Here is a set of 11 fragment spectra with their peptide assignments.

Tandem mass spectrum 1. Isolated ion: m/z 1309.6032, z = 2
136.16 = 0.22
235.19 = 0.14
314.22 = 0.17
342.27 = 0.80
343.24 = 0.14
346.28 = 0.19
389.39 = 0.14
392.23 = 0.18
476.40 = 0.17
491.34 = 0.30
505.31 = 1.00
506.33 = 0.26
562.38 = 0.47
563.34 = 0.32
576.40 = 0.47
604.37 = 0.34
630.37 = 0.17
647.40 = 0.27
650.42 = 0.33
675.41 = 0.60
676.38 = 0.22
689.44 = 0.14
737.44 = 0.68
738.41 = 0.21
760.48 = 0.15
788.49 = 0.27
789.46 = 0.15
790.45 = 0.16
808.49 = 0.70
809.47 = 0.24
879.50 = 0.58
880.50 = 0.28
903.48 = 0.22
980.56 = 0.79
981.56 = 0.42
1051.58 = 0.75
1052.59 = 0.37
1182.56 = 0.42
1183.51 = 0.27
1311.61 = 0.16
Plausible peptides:
* LC[+125.0477]YVALDFEQEMATAASSSSLEK	90%
Ions assigned: 136.16 immonium Y; 314.22 a2; 342.27 b2; 389.39 y3; 476.40 y4; 505.31 b3; 506.33 b3 isotope; 576.40 a4; 604.37 b4; 647.40 a5; 650.42 y6; 675.41 b5; 676.38 b5 isotope; 737.44 y7; 738.41 y7 isotope; 760.48 a6; 788.49 b6; 789.46 b6 isotope; 790.45 y8-H2O; 808.49 y8; 809.47 y8 isotope; 879.50 y9; 880.50 y9 isotope; 903.48 b7; 980.56 y10; 981.56 y10 isotope; 1051.58 y11; 1052.59 y11 isotope; 1182.56 y12; 1183.51 y12 isotope; 1311.61 y13

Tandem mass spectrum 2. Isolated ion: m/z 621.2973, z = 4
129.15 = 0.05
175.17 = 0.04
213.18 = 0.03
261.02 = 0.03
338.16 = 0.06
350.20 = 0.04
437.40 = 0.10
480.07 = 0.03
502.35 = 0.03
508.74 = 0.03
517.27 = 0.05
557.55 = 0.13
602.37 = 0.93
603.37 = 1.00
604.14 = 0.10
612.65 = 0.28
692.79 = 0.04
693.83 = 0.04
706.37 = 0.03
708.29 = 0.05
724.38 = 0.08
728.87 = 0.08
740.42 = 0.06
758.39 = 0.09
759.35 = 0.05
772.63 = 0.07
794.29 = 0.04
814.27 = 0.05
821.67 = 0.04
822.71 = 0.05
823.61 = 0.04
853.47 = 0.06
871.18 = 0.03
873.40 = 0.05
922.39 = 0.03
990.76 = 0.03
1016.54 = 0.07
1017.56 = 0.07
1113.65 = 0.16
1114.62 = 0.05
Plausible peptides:
* VLHEAEGHIVTC[+125.0477]ETNTGEVYR	90%
Ions assigned: 175.17 y1; 213.18 b2; 338.16 y2; 350.20 b3; 437.40 b8++ or y3; 602.37 y15+++; 706.37 y6-H2O; 724.38 y6; 873.40 b8

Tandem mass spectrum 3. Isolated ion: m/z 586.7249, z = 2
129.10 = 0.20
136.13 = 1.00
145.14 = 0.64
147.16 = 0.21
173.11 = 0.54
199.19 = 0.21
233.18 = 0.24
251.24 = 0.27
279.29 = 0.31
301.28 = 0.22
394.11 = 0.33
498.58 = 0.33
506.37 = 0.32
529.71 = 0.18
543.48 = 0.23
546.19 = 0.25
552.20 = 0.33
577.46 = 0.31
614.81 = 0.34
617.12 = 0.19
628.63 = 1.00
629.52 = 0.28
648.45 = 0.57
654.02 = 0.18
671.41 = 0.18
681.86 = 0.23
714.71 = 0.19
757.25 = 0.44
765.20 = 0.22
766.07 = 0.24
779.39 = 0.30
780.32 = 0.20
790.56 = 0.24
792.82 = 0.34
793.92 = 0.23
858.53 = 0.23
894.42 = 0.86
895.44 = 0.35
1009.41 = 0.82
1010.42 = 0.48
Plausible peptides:
* YDDMAAC[+125.0477]MK	90%
Ions assigned: 129.10 y1-H2O; 147.16 y1; 251.24 a2; 279.29 b2; 394.11 b3; 506.37 y3; 577.46 y4; 648.45 y5; 779.39 y6; 894.42 y7; 1009.41 y8; 1010.42 y8 isotope

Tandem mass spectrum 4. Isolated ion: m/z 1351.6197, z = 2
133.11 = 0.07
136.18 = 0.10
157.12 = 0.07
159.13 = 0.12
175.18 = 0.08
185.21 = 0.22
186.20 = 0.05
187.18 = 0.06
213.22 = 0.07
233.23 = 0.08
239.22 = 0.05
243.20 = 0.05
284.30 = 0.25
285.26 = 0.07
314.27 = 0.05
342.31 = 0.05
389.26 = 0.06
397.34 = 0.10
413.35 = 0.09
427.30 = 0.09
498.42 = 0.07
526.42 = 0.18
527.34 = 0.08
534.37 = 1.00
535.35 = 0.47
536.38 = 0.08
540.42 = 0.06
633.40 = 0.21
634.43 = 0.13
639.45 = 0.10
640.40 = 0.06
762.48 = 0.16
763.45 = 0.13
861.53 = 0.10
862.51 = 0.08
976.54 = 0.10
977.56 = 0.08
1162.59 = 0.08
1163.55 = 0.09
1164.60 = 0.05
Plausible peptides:
* ALVLELC[+125.0477]C[+125.0477]NDESGEDVEVPYVR	90%
Ions assigned: 136.18 immonium Y; 175.18 y1; 185.21 b2; 284.30 b3; 397.34 b4; 498.42 a5; 526.42 b5; 527.34 b5 isotope; 534.37 y4; 535.35 y4 isotope; 633.40 y5; 639.45 b6; 762.48 y6; 861.53 y7; 976.54 y8; 1162.59 y10

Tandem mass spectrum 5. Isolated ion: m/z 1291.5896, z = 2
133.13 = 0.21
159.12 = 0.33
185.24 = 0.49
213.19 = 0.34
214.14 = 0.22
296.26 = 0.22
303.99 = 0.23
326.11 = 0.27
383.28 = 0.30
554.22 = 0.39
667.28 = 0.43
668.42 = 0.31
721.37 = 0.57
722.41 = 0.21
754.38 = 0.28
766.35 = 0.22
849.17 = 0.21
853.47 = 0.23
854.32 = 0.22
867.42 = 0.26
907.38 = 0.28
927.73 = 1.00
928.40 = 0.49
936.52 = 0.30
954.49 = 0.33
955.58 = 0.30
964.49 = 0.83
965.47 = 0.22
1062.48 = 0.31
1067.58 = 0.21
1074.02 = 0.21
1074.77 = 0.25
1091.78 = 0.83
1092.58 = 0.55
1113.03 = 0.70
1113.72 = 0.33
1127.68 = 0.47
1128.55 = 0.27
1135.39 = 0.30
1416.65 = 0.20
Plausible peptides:
* LVTSPC[+125.0477]C[+125.0477]IVTSTYGWTANMER	90%
Ions assigned: 159.12 immonium W; 185.24 a2; 213.19 b2; 296.26 b3-H2O; 383.28 b4-H2O; 721.37 y6; 722.41 y6 isotope; 907.38 y7; 936.52 b7-H2O; 954.49 b7; 964.49 y8; 965.47 y8 isotope; 1067.58 b8; 1091.78 y17++; 1127.68 y9; 1128.55 y9 isotope; 1135.39 y18++; 1416.65 y12

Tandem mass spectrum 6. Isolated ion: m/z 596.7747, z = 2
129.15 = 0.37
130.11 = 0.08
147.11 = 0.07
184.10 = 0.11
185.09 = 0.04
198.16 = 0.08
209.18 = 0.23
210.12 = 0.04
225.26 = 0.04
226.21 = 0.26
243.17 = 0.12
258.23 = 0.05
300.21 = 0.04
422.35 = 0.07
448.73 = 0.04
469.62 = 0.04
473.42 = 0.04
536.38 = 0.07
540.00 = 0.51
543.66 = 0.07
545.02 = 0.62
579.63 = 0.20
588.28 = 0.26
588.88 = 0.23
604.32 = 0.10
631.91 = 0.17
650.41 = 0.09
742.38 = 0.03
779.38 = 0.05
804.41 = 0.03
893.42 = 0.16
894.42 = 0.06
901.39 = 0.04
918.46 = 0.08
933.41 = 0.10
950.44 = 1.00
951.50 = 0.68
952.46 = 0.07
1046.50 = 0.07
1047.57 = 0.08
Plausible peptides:
* NKGNEC[+125.0477]FQK	90%
Ions assigned: 129.15 y1-H2O; 147.11 y1; 225.26 b2-H2O; 226.21 b2-NH3; 243.17 b2; 258.23 y2-NH3; 300.21 b3; 422.35 y3; 540.00 y8++; 650.41 y4; 779.38 y5; 893.42 y6; 894.42 y6 isotope; 901.39 b7-NH3; 918.46 b7; 933.41 y7-NH3; 950.44 y7; 951.50 y7 isotope; 1046.50 b8

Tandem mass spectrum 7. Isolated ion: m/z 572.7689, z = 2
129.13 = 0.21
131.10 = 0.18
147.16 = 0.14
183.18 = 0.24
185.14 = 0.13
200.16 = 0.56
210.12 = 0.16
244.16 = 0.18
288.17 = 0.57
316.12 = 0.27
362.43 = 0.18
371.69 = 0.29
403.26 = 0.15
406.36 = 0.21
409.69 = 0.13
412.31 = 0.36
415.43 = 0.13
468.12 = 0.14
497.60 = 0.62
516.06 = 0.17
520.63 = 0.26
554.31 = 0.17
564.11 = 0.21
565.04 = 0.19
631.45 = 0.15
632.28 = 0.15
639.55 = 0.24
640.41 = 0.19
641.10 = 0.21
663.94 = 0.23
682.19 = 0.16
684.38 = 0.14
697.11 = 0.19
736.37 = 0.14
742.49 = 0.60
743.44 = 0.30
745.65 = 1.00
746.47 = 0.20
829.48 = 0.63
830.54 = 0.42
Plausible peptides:
* SC[+125.0477]SPELQQK	90%
Ions assigned: 129.13 y1-H2O; 147.16 y1; 288.17 a2; 316.12 b2; 403.26 y3 or b3; 415.43 y7++; 564.11 parent-H2O++; 742.49 y6; 743.44 y6 isotope; 829.48 y7; 830.54 y7 isotope

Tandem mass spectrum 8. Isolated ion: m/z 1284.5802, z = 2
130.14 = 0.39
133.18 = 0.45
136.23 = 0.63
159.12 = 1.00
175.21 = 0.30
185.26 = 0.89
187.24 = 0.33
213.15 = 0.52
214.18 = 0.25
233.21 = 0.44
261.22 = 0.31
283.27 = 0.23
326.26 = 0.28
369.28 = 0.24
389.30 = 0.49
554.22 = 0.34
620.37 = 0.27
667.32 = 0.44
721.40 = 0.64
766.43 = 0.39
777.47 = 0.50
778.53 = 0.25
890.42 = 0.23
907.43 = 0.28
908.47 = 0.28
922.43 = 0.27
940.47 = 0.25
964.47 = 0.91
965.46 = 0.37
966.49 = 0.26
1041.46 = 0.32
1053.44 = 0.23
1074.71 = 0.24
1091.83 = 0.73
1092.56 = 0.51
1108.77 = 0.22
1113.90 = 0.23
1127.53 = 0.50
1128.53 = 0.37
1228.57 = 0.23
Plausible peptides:
* LVSSPC[+125.0477]C[+125.0477]IVTSTYGWTANMER	90%
Ions assigned: 136.23 immonium Y; 159.12 immonium W; 175.21 y1; 185.26 a2; 213.15 b2; 369.28 b4-H2O; 620.37 y5; 721.40 y6; 890.42 y7-NH3; 907.43 y7; 922.43 b7-H2O; 940.47 b7; 964.47 y8; 965.46 y8 isotope; 1053.44 b8; 1091.83 y17++; 1127.53 y9; 1128.53 y9 isotope; 1228.57 y10

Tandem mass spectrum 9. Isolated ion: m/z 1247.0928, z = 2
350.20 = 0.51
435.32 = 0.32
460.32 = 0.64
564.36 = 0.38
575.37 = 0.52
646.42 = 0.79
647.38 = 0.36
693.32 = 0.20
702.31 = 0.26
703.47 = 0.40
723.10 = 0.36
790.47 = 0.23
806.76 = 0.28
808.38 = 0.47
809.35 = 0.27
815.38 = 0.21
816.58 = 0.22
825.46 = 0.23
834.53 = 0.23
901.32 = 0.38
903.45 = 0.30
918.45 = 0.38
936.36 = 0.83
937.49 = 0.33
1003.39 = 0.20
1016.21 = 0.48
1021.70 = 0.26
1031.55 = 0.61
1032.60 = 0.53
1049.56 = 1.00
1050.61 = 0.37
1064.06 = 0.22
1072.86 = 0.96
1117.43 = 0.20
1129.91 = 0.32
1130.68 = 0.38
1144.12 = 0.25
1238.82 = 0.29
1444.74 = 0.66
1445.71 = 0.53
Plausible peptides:
* YADLTEDQLPSC[+125.0477]ESLKDTIAR	90%
Ions assigned: 350.20 b3; 460.32 y4; 564.36 b5; 575.37 y5; 693.32 b6; 703.47 y6; 723.10 y12++; 790.47 b7-H2O; 808.38 b7; 809.35 b7 isotope; 816.58 y7; 834.53 y14-H2O++; 901.32 y15++; 903.45 y8; 918.45 b8-H2O; 936.36 b8; 937.49 b8 isotope; 1016.21 y17++; 1031.55 b9-H2O; 1049.56 b9; 1050.61 b9 isotope; 1072.86 y18++; 1444.74 y12; 1445.71 y12 isotope

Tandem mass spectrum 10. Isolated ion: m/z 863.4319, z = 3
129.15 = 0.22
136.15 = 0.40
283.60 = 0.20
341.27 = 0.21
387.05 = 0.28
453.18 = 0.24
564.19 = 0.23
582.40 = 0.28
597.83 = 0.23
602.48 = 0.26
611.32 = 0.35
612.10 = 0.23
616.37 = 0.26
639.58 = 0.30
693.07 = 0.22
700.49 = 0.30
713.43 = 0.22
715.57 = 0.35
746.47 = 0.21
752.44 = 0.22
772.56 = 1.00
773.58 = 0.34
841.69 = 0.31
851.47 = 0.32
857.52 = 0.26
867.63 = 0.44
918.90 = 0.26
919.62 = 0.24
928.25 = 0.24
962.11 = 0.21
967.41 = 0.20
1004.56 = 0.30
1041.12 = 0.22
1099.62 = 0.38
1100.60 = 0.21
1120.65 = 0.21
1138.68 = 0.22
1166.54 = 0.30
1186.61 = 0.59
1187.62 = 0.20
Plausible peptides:
* [+42.0106]-SKGPAVGIDLGTTYSC[+125.0477]VGVFQHGK	90%
Ions assigned: 129.15 y1-H2O; 136.15 immonium Y; 341.27 y3; 387.05 y7++; 582.40 b6; 616.37 y5; 639.58 b7; 693.07 b14-H2O++; 715.57 y6; 752.44 b8; 772.56 y7; 773.58 y7 isotope; 857.52 parent-H2O+++; 867.63 b9; 918.90 y16++; 1099.62 y9; 1100.60 y9 isotope; 1120.65 b12-H2O; 1138.68 b12; 1166.54 y22++; 1186.61 y10; 1187.62 y10 isotope

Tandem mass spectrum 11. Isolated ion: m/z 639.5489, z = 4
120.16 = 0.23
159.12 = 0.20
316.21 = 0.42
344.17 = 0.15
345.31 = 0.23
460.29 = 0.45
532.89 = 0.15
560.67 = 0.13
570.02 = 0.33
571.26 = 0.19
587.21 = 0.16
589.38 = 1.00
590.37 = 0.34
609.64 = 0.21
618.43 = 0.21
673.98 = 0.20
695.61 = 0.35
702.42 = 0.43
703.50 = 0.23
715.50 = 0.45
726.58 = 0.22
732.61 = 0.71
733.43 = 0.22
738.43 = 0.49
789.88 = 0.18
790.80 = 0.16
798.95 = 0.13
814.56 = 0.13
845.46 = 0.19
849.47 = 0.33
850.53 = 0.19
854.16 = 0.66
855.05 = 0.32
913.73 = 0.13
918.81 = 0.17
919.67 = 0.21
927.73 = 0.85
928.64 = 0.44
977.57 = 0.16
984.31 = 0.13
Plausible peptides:
* DC[+125.0477]QLNAHKDHQYQFLEDAVR	90%
Ions assigned: 120.16 immonium F; 316.21 a2; 344.17 b2; 345.31 y3; 460.29 y4; 589.38 y5; 590.37 y5 isotope; 695.61 y17+++; 702.42 y6; 789.88 b12++; 849.47 y7; 850.53 y7 isotope; 854.16 b13++; 927.73 b14++; 977.57 y8; 984.31 b15++

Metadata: Sample source (organism): Homo sapiens. Anti-alpha-synuclein immunoprecipitation, on-bead reduction, iodoacetamide alkylation, SMART Digest trypsin at 70°C; nanoLC on 50 cm EasySpray column, 60 min gradient; Orbitrap Fusion Lumos or Q Exactive, HCD with ion trap MS2, label-free MaxQuant quantification. The peptides result from digestion with trypsin. Low-resolution MS/MS; allow 0.5 m/z on fragment masses.